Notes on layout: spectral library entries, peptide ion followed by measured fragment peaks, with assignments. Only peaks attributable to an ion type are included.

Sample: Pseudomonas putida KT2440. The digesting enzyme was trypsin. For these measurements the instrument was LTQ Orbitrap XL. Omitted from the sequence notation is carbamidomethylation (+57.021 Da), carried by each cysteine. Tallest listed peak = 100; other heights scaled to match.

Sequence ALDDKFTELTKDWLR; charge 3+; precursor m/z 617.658
157.133 100 a2+
175.119 27 y1+
185.128 28 b2+
474.286 16 y3+
589.307 29 y4+
717.408 11 y5+
776.410 9 y12++
818.449 23 y6+
833.924 37 y13++
1161.625 5 y9+
Probability correct: 99%

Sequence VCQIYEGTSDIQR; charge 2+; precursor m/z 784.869
175.119 10 y1+
260.106 42 b2+
289.097 18 CQ internal
388.164 55 b3+
402.179 7 CQI internal
416.259 3 y3+
501.249 6 b4+
776.385 49 y7+
905.429 38 y8+
1068.493 100 y9+
1181.582 35 y10+
1309.625 22 y11+
Probability correct: 99%